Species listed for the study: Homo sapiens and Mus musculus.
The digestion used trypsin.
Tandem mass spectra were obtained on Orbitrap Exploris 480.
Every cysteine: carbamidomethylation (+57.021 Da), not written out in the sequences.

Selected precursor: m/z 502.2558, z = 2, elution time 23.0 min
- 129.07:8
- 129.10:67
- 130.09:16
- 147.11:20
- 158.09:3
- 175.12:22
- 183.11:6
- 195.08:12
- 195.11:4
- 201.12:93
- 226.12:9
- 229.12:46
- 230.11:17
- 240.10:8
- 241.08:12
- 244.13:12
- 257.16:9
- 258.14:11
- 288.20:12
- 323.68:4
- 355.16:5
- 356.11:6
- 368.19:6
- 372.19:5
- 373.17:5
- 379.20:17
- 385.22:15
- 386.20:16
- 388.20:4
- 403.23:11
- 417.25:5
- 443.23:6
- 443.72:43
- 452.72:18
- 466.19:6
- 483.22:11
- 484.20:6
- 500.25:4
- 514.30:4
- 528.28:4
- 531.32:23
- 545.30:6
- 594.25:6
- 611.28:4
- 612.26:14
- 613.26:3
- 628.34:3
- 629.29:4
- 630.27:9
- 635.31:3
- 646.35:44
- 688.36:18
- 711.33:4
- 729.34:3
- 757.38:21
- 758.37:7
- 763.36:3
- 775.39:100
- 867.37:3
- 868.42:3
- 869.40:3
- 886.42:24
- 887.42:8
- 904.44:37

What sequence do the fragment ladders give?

Neutral precursor mass: 1002.497 Da, from m/z 502.2558 at charge 2+.

y ladder (C-terminus first), start = water + proton (19.018):
y1 147.11: +128.09 = K
y3 403.23: +256.12 = a gap consistent with Q + Q
y4 531.32: +128.09 = K
y5 646.35: +115.03 = D
y6 775.39: +129.04 = E
y7 904.44: +129.05 = E
MH+ exceeds the last y ion by 99.06, corresponding to V

b-ion ladder, read starting at the N-terminus, from a single proton (1.007):
b2 229.12: +228.11 = tentatively D + L/I, or E + V, or M + P, order unknown
b 729.34: +500.22 = a gap, not read here
The whole peptide (MH+ - H2O) lies 256.15 above the last b ion, matching tentatively K + Q, order unknown

The complement of y 403.23 lies 128.06 from b 729.34: Q
The complement of y 147.11 lies 128.06 from b 729.34: Q

The peptide that matches is VEEDKQQK, with a calculated mass of 1002.498 Da.

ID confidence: 99%
Peak assignments:
775.39,y6
201.12,a2
129.10,y1-H2O
229.12,b2
646.35,y5
443.72,y7-H2O++
904.44,y7
886.42,y7-H2O
531.32,y4
757.38,y6-H2O
147.11,y1
452.72,y7++
379.20,y6-H2O++
386.20,y3-NH3
130.09,y1-NH3
385.22,y3-H2O
244.13,internal DK
258.14,y2-NH3
403.23,y3
257.16,y2-H2O
887.42,y7-NH3
758.37,y6-NH3
355.16,internal EDK-H2O
373.17,internal EDK
372.19,internal DKQ
323.68,y5++
388.20,y6++
711.33,b6-H2O
500.25,internal DKQQ
514.30,y4-NH3
729.34,b6
628.34,y5-H2O